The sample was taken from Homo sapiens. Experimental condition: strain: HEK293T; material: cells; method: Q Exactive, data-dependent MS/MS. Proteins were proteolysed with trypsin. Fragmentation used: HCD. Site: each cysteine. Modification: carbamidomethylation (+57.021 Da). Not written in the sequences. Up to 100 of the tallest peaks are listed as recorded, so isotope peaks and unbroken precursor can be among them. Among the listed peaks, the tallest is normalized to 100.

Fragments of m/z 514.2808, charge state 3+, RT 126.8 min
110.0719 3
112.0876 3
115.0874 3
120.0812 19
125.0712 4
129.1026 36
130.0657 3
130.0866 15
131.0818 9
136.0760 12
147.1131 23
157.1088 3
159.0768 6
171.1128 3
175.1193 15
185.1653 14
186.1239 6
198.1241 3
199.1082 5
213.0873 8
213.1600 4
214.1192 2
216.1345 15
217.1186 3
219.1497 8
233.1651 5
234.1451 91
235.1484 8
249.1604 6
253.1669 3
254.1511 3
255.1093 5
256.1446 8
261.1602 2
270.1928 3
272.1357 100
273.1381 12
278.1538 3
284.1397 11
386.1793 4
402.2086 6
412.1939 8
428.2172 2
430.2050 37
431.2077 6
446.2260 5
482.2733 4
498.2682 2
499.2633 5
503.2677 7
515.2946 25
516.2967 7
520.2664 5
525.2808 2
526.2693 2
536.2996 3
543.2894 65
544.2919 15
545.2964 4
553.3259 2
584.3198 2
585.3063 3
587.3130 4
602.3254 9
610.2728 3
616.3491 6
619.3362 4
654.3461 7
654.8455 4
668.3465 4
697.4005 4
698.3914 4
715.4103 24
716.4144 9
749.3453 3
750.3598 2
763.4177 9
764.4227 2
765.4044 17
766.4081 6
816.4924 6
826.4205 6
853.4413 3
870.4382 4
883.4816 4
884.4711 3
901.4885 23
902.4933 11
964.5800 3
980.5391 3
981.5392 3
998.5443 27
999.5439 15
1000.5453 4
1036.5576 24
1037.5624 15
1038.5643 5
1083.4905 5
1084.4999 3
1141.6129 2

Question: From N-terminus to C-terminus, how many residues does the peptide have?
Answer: It has 13 residues.

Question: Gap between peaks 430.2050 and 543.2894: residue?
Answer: The observed gap, 113.0844, agrees with the residue mass of leucine or isoleucine (L/I), 113.0841.

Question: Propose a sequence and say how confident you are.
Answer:
* RN[+0.9840]GTLPWLRPDSK	99%

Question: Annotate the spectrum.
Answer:
m/z 112.0876: Imm-R-NH3
m/z 129.1026: y1-H2O
m/z 130.0866: y1-NH3
m/z 131.0818: internal-GT-CO
m/z 147.1131: y1
m/z 159.0768: internal-GT
m/z 213.0873: internal-PD
m/z 216.1345: y2-H2O
m/z 217.1186: y2-NH3
m/z 234.1451: y2
m/z 235.1484: y2 isotope
m/z 255.1093: b2-NH3
m/z 256.1446: internal-PW-CO
m/z 270.1928: internal-LR
m/z 272.1357: b2
m/z 273.1381: b2 isotope
m/z 284.1397: internal-PW
m/z 402.2086: a4
m/z 412.1939: b4-H2O
m/z 428.2172: y4-H2O
m/z 430.2050: b4
m/z 431.2077: b4 isotope
m/z 446.2260: y4
m/z 482.2733: internal-LRPD
m/z 498.2682: internal-TLPW
m/z 515.2946: a5
m/z 516.2967: a5 isotope
m/z 525.2808: b5-H2O
m/z 543.2894: b5
m/z 544.2919: b5 isotope
m/z 545.2964: b5 2nd isotope
m/z 553.3259: internal-PWLR
m/z 584.3198: y5-H2O
m/z 602.3254: y5
m/z 654.3461: b11^2
m/z 654.8455: b11^2 isotope
m/z 697.4005: y6-H2O
m/z 715.4103: y6
m/z 716.4144: y6 isotope
m/z 765.4044: internal-PWLRPD
m/z 766.4081: internal-PWLRPD isotope
m/z 826.4205: b7
m/z 883.4816: y7-H2O
m/z 884.4711: y7-NH3
m/z 901.4885: y7
m/z 902.4933: y7 isotope
m/z 980.5391: y8-H2O
m/z 981.5392: y8-H2O isotope
m/z 998.5443: y8
m/z 999.5439: y8 isotope
m/z 1000.5453: y8 2nd isotope

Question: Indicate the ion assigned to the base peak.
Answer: Ion b2 is the peak at m/z 272.1357: the first 2 residues (RN), charge 1+.